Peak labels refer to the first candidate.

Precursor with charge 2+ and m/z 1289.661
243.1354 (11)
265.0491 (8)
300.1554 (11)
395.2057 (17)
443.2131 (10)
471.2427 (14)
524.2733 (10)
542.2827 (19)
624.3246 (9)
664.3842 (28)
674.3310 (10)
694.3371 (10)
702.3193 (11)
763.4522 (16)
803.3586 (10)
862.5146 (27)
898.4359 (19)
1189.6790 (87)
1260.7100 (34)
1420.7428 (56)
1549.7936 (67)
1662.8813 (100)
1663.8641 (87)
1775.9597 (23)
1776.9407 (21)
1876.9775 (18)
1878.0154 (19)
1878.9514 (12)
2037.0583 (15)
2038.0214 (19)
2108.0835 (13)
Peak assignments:
b2	243.1354
int VEA	300.1554
y3	395.2057
b4	471.2427
b5-H2O	524.2733
b5	542.2827
y6	664.3842
b6	702.3193
y7	763.4522
b7	803.3586
y8	862.5146
b8-H2O	898.4359
y11	1189.6790
y12	1260.7100
y13	1420.7428
y14	1549.7936
y15	1662.8813
y16	1775.9597
y17	1876.9775
y18	2037.0583
y19	2108.0835
What it could be: {"EIVEAC(cam)TIIEC(cam)APMVVVGIVGYR": "confident, 99%"}
Molecular formula: C113H188N28O34S3 | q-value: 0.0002 | Observed mass: 2577.307 Da | Order taken from the database: E1-I2, V3-E4, P13-V15, G18-V20, G21-R23

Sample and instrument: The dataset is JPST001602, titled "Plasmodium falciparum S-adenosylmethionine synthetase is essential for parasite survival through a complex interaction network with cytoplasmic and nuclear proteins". Protease for the digest: trypsin. MS2 fragmentation method: HCD.